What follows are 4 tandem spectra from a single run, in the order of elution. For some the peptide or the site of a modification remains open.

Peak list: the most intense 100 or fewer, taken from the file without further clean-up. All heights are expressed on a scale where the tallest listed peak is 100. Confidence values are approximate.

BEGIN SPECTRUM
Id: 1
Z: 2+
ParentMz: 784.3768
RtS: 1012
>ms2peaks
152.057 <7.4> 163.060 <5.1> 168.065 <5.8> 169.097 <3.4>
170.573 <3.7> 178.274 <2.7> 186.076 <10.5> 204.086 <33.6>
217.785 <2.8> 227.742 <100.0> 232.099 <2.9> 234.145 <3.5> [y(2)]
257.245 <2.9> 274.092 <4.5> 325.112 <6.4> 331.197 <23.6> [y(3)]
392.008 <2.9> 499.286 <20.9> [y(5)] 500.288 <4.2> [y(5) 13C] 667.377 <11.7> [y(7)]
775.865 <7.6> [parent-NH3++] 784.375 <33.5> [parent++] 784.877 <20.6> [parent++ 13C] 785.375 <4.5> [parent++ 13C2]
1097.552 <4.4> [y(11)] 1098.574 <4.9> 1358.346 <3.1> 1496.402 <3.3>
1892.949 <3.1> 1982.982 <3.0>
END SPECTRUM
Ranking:
1. GANNNNTTNPAPAPSK, 0.90
Measured neutral mass: 1566.739 Da; Residues the ladder does not order: G1-N5, N6-N9, P10-A11, P12-A13, S15-K16

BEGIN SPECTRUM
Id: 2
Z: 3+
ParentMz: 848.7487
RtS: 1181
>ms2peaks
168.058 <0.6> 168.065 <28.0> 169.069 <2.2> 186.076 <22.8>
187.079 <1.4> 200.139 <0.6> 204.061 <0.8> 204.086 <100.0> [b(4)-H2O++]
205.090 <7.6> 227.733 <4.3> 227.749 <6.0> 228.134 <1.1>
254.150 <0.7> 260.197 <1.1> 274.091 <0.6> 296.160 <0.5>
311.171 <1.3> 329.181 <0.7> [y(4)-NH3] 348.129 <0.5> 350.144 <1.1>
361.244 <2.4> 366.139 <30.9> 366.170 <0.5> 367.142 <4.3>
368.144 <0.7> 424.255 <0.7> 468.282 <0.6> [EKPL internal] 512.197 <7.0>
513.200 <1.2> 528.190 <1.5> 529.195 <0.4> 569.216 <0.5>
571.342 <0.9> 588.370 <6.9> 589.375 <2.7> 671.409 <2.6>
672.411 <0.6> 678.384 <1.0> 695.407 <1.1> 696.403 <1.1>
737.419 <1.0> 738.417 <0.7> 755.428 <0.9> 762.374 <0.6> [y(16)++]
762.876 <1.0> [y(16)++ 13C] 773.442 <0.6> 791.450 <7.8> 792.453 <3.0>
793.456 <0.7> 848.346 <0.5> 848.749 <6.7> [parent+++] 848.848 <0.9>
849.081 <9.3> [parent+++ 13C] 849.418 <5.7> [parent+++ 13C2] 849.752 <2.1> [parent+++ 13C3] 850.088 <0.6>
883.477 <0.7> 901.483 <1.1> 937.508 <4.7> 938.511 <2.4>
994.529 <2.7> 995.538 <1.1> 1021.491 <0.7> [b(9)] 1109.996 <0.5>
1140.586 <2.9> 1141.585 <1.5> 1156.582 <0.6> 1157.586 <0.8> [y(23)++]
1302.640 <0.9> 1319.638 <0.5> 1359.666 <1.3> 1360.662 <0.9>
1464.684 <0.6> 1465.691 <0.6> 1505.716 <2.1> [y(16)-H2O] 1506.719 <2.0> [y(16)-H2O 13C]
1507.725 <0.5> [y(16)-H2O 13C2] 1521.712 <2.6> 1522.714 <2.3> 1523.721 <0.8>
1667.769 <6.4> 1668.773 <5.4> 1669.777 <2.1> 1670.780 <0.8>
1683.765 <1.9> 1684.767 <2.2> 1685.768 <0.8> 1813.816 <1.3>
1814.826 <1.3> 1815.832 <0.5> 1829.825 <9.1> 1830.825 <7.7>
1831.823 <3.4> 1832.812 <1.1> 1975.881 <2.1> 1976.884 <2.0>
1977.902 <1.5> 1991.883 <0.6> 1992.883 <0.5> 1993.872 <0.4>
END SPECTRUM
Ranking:
1. TEGHEEKPLPPAQSQTQEGGPAAGK, 0.60
Measured neutral mass: 2543.224 Da

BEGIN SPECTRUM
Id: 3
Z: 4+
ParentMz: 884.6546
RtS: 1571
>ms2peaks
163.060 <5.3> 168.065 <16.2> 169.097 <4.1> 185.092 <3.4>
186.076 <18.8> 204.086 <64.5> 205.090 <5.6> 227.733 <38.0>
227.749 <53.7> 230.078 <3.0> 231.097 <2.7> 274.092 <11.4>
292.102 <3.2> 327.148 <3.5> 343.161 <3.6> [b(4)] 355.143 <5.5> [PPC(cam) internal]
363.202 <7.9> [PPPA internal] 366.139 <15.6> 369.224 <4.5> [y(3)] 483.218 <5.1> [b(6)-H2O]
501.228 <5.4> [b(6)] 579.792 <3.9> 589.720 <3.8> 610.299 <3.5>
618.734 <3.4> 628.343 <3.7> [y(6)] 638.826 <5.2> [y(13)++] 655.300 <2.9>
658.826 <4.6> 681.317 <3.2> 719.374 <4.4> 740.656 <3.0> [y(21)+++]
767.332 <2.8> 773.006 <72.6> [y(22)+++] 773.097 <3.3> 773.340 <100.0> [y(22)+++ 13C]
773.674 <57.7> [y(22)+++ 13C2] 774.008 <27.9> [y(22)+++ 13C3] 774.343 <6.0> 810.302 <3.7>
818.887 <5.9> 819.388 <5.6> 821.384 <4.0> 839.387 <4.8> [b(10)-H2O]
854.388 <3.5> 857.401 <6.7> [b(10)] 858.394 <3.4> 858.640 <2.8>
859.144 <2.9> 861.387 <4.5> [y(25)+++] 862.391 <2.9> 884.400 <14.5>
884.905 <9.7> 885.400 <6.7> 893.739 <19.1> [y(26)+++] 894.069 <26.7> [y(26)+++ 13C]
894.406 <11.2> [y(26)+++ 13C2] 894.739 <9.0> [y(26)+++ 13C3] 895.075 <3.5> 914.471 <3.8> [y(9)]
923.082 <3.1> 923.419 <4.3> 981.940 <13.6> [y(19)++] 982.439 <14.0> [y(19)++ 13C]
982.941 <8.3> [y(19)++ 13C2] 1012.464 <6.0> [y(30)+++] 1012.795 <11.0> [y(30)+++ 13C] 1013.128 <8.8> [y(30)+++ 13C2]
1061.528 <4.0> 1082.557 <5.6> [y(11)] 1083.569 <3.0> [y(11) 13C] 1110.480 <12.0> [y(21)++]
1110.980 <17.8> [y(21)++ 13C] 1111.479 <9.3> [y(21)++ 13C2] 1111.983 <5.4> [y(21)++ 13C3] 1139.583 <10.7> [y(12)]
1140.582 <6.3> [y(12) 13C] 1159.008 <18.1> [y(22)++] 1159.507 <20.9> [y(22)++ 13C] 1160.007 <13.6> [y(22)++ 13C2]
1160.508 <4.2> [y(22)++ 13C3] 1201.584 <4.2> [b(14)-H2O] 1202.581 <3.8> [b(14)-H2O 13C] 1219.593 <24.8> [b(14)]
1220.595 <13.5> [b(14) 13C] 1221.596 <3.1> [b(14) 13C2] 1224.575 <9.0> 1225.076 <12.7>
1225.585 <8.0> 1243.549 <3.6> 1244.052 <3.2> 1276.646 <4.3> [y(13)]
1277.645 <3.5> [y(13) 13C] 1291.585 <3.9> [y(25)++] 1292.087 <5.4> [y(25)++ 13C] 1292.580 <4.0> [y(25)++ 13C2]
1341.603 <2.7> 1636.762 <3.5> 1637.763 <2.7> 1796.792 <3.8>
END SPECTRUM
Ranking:
1. GTPSGTPATSPPPAPPC(cam)PQDDC(cam)AHGPASQASATPPR, 0.99
Measured neutral mass: 3534.589 Da; Residues the ladder does not order: G1-S4, G5-T6, P7-S10, P12-A14, P16-C17, P18-A23, P26-A27, S28-A30, S31-T33, P34-R36

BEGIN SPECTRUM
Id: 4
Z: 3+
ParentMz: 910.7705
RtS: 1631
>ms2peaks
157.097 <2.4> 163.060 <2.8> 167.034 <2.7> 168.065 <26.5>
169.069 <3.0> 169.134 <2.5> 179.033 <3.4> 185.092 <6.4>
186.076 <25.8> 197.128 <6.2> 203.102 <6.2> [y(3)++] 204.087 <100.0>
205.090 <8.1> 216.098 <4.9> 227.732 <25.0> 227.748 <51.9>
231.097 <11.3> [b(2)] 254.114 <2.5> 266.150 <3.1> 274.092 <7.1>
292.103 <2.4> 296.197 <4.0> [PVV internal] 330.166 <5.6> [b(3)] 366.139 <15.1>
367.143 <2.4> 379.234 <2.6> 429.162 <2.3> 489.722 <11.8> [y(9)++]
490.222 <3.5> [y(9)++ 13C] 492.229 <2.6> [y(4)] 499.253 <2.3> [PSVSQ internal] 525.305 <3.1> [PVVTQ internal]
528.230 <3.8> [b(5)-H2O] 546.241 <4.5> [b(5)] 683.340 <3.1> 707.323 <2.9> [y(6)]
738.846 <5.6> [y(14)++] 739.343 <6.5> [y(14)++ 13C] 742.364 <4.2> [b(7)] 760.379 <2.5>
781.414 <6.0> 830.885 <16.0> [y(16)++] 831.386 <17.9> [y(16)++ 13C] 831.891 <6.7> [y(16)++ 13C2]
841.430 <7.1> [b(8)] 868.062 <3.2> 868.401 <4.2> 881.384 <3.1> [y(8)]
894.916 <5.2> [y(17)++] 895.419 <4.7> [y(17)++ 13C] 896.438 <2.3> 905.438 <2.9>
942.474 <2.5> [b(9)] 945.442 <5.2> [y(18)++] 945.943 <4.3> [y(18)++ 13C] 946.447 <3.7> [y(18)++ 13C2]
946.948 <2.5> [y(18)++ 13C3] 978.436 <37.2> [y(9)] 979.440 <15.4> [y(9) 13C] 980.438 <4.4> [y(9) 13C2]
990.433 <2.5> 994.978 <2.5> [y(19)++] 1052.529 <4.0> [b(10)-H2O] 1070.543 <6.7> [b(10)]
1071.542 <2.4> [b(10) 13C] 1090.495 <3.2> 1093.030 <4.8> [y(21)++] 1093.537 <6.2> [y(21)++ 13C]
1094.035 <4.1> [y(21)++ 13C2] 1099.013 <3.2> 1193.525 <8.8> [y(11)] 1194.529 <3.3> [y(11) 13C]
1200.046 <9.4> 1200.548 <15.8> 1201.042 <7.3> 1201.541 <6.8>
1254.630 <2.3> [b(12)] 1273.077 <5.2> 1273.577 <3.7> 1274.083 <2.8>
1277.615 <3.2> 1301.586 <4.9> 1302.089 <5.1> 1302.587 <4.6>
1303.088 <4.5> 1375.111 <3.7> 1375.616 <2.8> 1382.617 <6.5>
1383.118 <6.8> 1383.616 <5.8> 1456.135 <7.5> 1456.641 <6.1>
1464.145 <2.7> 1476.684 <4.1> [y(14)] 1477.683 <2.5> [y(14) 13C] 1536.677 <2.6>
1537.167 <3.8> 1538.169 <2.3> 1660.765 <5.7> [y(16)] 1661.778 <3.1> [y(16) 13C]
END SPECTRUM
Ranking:
1. TEVSEPVVTQPSPSVSQPSSSQSEEK, 0.99
Measured neutral mass: 2729.290 Da; Residues the ladder does not order: T1-E2, S4-E5, P6-V7, P11-S12, P13-V15, S16-Q17, S21-Q22, E24-K26

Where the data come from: The digesting enzyme was trypsin. The peptide ions were fragmented by HCD.